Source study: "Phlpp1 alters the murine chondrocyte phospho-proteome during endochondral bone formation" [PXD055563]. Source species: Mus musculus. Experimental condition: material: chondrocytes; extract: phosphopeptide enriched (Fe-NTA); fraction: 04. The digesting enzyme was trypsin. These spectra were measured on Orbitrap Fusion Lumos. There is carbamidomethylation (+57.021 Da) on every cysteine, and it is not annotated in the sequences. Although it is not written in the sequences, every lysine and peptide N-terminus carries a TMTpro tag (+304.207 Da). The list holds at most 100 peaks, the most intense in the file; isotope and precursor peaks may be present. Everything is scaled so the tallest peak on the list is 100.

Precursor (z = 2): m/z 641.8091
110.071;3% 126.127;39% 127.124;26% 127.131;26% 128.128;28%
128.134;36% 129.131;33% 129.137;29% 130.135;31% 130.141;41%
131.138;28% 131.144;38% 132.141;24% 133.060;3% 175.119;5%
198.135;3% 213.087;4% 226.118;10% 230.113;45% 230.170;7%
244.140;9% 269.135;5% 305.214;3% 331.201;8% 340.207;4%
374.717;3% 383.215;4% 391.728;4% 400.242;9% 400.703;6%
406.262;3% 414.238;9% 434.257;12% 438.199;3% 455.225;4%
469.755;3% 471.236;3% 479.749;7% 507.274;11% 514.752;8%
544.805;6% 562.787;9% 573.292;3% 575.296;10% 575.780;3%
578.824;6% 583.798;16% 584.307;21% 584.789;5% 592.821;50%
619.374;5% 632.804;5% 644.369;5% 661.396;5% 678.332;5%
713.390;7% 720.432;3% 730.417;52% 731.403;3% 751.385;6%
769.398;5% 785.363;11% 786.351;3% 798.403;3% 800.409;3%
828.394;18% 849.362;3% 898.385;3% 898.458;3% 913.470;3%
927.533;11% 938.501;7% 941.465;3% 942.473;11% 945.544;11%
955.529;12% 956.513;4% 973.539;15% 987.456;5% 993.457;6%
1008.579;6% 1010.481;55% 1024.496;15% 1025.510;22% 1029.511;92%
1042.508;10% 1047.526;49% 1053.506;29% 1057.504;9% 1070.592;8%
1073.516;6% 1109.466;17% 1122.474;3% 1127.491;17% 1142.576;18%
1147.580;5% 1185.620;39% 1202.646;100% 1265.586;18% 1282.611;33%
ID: EARS[Phospho]PQPN (confidence 99%)
Modifications: phosphorylation on S4
Elemental formula: C44[13C]7H85N14[15N]2O20P
Calculated mass: 1281.6039 Da
Error: -0.2 ppm
Backbone bonds with an ion: 5 of 7
Measured neutral mass: 1281.604 Da
Ions assigned: 230.113 y2+, 455.225 y4+, 849.362 y7+, 434.257 b1+, 661.396 b3+, 828.394 b4+, 1053.506 b6+, 575.780 b7++, 213.087 y2-NH3+, 438.199 y4-NH3+, 751.385 y7-H3PO4+, 644.369 b3-NH3+, 730.417 b4-H3PO4+, 414.238 b5-H3PO4++, 955.529 b6-H3PO4+, 406.262 a1+, 1025.510 a6+, 592.821 prec-H3PO4++, 632.804 prec-H2O++, 1282.611 prec+, 305.214 tag ion, 126.127 reporter, 127.124 reporter, 127.131 reporter, 128.128 reporter, 128.134 reporter, 129.131 reporter, 129.137 reporter, 130.135 reporter, 130.141 reporter, 131.138 reporter, 131.144 reporter, 132.141 reporter